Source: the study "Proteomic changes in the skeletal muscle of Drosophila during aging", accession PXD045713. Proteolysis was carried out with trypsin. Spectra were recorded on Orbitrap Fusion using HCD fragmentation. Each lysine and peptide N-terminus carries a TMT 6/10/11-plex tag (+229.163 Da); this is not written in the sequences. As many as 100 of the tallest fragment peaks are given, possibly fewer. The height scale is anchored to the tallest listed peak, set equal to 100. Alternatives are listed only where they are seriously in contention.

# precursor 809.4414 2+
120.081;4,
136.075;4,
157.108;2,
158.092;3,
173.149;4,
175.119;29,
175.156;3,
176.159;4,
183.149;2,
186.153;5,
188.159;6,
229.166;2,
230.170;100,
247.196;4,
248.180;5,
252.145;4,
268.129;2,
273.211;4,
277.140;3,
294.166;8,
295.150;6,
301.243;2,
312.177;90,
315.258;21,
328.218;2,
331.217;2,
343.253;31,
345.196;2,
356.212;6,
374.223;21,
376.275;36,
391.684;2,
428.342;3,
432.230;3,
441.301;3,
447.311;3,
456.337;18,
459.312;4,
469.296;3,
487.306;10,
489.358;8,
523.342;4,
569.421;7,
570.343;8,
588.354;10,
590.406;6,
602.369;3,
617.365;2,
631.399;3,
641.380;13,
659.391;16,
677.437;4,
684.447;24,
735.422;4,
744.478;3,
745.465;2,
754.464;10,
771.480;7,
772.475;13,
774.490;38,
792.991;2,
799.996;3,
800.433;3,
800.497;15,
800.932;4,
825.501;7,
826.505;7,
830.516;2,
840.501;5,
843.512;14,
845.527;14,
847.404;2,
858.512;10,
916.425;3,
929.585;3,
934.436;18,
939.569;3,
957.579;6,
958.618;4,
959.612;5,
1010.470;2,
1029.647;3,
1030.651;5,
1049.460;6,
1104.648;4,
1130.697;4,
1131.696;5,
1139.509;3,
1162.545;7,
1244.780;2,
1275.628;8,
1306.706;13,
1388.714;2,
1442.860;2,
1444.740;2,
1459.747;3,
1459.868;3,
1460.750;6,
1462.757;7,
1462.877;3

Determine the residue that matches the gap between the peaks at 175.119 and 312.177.
Delta = 137.058; match: histidine (H) (residue mass 137.059).

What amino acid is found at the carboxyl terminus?
R, that is, arginine.

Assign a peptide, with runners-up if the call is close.
IILDSSVFSDHR (confidence 99%)

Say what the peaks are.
[(175.119, "y(1)"), (312.177, "y(2)"), (847.404, "y(7)"), (934.436, "y(8)"), (1049.460, "y(9)"), (1162.545, "y(10)"), (1275.628, "y(11)"), (343.253, "b(1)"), (456.337, "b(2)"), (569.421, "b(3)"), (684.447, "b(4)"), (771.480, "b(5)"), (858.512, "b(6)"), (957.579, "b(7)"), (1104.648, "b(8)"), (1306.706, "b(10)"), (157.108, "y(1)-H2O"), (158.092, "y(1)-NH3"), (294.166, "y(2)-H2O"), (295.150, "y(2)-NH3"), (916.425, "y(8)-H2O"), (840.501, "b(6)-H2O"), (939.569, "b(7)-H2O"), (315.258, "a(1)"), (428.342, "a(2)"), (830.516, "a(6)"), (929.585, "a(7)"), (800.433, "parent-H2O^2"), (800.932, "parent-NH3^2"), (120.081, "imm F"), (230.170, "cleaved tag")]

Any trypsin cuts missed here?
Zero missed sites.

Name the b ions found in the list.
b1, b2, b3, b4, b5, b6, b7, b8 and b10.